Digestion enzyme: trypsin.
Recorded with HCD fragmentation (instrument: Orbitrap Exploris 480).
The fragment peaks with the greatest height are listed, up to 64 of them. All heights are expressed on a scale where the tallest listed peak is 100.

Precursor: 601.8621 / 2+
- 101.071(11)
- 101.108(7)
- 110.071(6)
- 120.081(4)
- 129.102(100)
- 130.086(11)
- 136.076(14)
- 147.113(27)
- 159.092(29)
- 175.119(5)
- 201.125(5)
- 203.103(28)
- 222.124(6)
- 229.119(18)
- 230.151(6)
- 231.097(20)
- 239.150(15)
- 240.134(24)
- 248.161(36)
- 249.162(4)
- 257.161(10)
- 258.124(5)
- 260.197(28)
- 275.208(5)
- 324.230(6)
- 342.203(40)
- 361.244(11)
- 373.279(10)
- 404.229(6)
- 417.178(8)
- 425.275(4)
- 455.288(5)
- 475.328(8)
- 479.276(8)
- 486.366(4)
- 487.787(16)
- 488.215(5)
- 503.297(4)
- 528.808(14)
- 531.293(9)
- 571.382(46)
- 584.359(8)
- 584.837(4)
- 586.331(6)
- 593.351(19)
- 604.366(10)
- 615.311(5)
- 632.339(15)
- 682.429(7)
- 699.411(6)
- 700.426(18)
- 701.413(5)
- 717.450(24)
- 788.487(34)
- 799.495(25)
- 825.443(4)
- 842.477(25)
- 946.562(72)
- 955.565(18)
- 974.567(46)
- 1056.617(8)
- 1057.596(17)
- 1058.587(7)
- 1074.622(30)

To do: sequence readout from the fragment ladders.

Converting the precursor at m/z 601.8621 (2+) to neutral mass gives 1201.710 Da.

y ladder from the C-terminus, baseline water + proton = 19.018:
y1 147.113: +128.095 = K
y2 248.161: +101.048 = T
y3 361.244: +113.083 = L/I
y5 571.382: +210.138 = possibly L/I + P
y6 700.426: +129.044 = E
y7 799.495: +99.069 = V
y8 946.562: +147.067 = F
y9 1074.622: +128.060 = Q
Difference between MH+ and the last y ion: 128.09 = K

b series | from N-terminus | start H+ (1.007):
b2 257.161: +256.154 = possibly K + Q
b3 404.229: +147.068 = F
b4 503.297: +99.068 = V
b5 632.339: +129.042 = E
b7 842.477: +210.138 = possibly L/I + P
b8 955.565: +113.088 = L/I
b9 1056.617: +101.052 = T
From: last b ion; to: whole peptide (MH+ - H2O); difference: 128.09 = K

What the steps support is KQFVE[210.138 Da]LTK; they leave the rest open. Any L could be I.

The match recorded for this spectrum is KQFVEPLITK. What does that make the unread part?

PL accounts for the 210.138 gap (calc. 210.137).
Total: 1201.707 Da calculated, 1201.710 Da from the precursor.

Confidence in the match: very high, 99%
Fragment assignments:
101.071	immonium Q
101.108	a1
120.081	immonium F
129.102	y1-18
130.086	y1-17
147.113	y1
201.125	int. VE-28
229.119	int. VE
230.151	y2-18
239.150	b2-18
240.134	b2-17
248.161	y2
257.161	b2
324.230	int. PLI
342.203	y6-17^2
361.244	y3
404.229	b3
425.275	int. PLIT
503.297	b4
528.808	b9^2
571.382	y5
593.351	prec-17^2
615.311	b5-17
632.339	b5
700.426	y6
799.495	y7
825.443	b7-17
842.477	b7
946.562	y8
955.565	b8
1056.617	b9
1057.596	y9-17
1074.622	y9